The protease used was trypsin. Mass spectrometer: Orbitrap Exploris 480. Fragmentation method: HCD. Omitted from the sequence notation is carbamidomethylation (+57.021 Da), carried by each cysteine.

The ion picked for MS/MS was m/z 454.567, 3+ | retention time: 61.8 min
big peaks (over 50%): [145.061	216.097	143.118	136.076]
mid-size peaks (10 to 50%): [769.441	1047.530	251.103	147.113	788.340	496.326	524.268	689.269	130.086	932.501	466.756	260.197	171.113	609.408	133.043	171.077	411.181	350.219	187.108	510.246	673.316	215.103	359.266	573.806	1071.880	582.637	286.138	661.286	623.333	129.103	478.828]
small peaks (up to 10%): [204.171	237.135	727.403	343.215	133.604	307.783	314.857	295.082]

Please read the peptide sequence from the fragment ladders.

From precursor m/z 454.567 and charge 3+, the neutral mass comes to 1360.679 Da.

y ions read from the C-terminal end; the starting point is water plus a proton (19.018):
y1 147.113: +128.095 = K
y2 260.197: +113.084 = L/I
y3 359.266: +99.069 = V
y4 496.326: +137.060 = H
y5 609.408: +113.082 = L/I
y6 769.441: +160.033 = C(+57.02)
y7 932.501: +163.060 = Y
y8 1047.530: +115.029 = D
Beyond the last y ion, up to the whole peptide (MH+): 314.16 = possibly K + W, or Q + W

Stepping through the b ions from the N-terminus, beginning from a proton (1.007):
b2 145.061: +144.054 = possibly G + S
b3 216.097: +71.036 = A

b 216.097 plus y 1047.530 differs from the neutral mass plus two protons by 99.07 = V

Sequence with mass gaps: {144.054}AVDYCLHVLK. L stands for leucine or isoleucine, which have the same mass.

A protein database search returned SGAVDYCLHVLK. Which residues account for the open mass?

Gap 144.054 -> SG (144.053)
Calculated mass 1360.681 Da; observed 1360.679 Da.

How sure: near certain, 99%
Peak identities:
  145.061 b2
  216.097 b3
  143.118 int(AV-CO)
  136.076 imm(Y)
  769.441 y6
  1047.530 y8
  147.113 y1
  496.326 y4
  524.268 y8^2
  130.086 y1-NH3
  932.501 y7
  466.756 y7^2
  260.197 y2
  171.113 int(AV)
  609.408 y5
  133.043 imm(C(cam))
  411.181 int(CLH)
  350.219 int(LHV)
  187.108 int(VD-CO)
  510.246 int(CLHV)
  215.103 int(VD)
  359.266 y3
  573.806 y9^2
  286.138 int(AVD)
  129.103 y1-H2O
  237.135 int(HV)